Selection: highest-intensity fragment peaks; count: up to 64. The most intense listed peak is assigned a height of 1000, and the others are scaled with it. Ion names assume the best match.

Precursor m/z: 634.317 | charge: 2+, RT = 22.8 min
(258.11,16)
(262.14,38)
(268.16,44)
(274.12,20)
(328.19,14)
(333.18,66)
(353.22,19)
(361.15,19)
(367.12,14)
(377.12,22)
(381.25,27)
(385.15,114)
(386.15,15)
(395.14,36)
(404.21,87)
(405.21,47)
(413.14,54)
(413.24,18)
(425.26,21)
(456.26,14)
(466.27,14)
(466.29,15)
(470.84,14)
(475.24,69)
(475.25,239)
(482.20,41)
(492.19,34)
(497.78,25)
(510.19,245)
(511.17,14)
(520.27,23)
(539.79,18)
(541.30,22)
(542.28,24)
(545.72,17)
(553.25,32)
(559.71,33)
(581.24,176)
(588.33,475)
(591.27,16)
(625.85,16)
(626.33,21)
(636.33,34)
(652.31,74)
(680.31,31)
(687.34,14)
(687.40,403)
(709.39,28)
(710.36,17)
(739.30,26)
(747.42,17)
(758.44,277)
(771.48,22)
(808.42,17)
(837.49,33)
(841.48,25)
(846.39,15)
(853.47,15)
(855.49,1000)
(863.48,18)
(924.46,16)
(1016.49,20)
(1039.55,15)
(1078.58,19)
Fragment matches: 258.11 is internal AAD, 262.14 is y2, 268.16 is internal PAV, 333.18 is y3, 381.25 is internal PAVI, 385.15 is a3, 395.14 is b3-H2O, 404.21 is y4, 413.14 is b3, 475.25 is y5, 482.20 is a4, 492.19 is b4-H2O, 510.19 is b4, 581.24 is b5, 588.33 is y6, 652.31 is a6, 680.31 is b6, 687.40 is y7, 758.44 is y8, 837.49 is y9-H2O, 855.49 is y9
Hits: {"(-17.03)-QDWPAVIAAADK": "99%"}
Mods: cyclisation to pyroglutamate on the N-terminus; Elemental formula: C58H86N14O18; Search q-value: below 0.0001; Source protein: Tetratricopeptide TPR_2 repeat protein (Amuc_0544, B2UP12); Residues: 921-932; Neutral mass: 1266.619 Da; Order not fixed by the main ion series: Q1-W3, D11-K12

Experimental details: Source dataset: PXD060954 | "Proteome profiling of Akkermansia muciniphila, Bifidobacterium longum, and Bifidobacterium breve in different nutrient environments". The biological material was derived from Akkermansia muciniphila ATCC BAA-835. The enzyme used for digestion was trypsin. Run on timsTOF Pro.